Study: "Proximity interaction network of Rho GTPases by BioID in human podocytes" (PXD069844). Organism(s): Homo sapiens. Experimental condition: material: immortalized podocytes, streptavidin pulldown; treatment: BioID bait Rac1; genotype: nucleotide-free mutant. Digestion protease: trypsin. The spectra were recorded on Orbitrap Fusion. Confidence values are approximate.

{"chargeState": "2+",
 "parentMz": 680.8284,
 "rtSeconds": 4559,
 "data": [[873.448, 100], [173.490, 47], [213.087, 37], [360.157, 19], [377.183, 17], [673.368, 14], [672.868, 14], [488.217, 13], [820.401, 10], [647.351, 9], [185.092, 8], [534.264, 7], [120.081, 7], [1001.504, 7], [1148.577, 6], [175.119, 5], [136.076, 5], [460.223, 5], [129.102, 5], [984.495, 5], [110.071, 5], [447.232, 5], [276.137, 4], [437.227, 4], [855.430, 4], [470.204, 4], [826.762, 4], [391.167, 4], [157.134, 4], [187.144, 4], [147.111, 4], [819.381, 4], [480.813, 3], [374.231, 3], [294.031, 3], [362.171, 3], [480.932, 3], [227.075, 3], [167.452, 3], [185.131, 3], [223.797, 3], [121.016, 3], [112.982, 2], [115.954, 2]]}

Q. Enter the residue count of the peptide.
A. 13 residues in total.

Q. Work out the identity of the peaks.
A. imm F (120.081), y1 (175.119), a2 (185.092), b2 (213.087), int FQ (276.137), b3 (360.157), y9 2+ (437.227), y5 (447.232), a4 (460.223), b4-H2O (470.204), b4 (488.217), y6 (534.264), y7 (647.351), y9-H2O (855.430), y9 (873.448), y10 (1001.504), y11 (1148.577)

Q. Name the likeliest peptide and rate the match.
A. PDFQPELSGAGSR
Certainty: confident
Next best: -

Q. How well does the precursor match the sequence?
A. Calc. m/z 680.8282, error +0.3 ppm.

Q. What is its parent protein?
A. Thioredoxin-like protein 1 (TXNL1, O43396), residues 11 to 23.

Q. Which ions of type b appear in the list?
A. b2, b3 and b4.

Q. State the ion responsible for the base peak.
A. m/z 873.448 = y9; the last 9 residues (PELSGAGSR), charge 1+.